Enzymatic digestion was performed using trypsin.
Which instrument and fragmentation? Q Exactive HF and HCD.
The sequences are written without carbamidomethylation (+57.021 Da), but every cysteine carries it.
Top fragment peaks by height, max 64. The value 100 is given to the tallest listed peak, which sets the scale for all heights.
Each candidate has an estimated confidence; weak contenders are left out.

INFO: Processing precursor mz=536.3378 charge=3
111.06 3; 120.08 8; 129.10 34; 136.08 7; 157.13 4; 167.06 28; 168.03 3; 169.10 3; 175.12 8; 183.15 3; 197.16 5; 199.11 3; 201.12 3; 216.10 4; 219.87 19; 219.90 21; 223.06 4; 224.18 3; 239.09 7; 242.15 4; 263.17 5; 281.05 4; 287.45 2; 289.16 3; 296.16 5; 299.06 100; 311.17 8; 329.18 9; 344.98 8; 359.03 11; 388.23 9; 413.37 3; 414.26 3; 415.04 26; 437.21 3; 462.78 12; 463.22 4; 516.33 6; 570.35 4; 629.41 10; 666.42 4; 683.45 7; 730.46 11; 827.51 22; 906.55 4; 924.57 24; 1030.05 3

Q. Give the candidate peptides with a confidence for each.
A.
* KLIQSLPPTLKVNR: confident, 99%

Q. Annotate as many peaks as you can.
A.
* 175.12 = y1+
* 289.16 = y2+
* 388.23 = y3+
* 516.33 = y4+
* 629.41 = y5+
* 730.46 = y6+
* 827.51 = y7+
* 414.26 = y7++
* 924.57 = y8+
* 462.78 = y8++
* 683.45 = b6+
* 906.55 = y8-H2O+
* 224.18 = b2-H2O+
* 666.42 = b6-NH3+
* 296.16 = int(PPT)
* 311.17 = int(IQS-H2O)
* 329.18 = int(IQS)

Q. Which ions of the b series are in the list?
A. b6.

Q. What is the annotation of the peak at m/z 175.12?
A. The peak at m/z 175.12 belongs to y1+, i.e. the last residue (R), charge 1+.